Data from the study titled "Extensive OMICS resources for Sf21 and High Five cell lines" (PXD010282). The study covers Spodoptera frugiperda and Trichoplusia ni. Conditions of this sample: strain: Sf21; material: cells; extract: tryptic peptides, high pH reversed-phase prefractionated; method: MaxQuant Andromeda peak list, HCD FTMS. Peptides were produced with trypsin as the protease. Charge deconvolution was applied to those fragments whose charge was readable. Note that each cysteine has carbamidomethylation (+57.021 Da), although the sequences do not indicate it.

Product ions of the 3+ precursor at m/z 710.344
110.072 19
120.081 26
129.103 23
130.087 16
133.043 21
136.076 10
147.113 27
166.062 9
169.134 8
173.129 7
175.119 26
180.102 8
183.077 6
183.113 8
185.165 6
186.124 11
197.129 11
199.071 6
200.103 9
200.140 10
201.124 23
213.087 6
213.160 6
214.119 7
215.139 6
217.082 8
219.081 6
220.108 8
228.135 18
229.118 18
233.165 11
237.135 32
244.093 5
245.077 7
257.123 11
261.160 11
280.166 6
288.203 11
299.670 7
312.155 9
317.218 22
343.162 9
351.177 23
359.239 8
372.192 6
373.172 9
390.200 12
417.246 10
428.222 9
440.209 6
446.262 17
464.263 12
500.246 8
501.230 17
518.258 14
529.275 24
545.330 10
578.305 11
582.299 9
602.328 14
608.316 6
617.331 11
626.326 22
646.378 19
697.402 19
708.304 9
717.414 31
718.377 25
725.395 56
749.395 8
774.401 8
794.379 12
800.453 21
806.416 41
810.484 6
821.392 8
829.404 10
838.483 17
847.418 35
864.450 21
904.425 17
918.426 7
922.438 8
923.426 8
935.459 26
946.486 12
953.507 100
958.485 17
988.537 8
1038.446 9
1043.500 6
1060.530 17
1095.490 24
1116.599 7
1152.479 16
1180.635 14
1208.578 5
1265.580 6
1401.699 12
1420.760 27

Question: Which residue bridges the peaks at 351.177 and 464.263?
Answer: gap=113.086; residue=leucine or isoleucine (L/I); residue mass=113.084

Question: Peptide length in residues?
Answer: Residue count: 19.

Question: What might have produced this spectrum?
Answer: VHNINTDEDNLM(ox)ATVEGLK
Conf.: 99%

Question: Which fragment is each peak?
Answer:
147.11: y1
317.22: y3
446.26: y4
545.33: y5
646.38: y6
717.41: y7
864.45: y8
237.14: b2
351.18: b3
464.26: b4
578.31: b5
794.38: b7
923.43: b8
1038.45: b9
1265.58: b11
129.10: y1-H2O
130.09: y1-NH3
800.45: y8-CH4SO
847.42: y8-NH3
343.16: internal DNL
110.07: imm(H)

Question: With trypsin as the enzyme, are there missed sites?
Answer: No site was missed.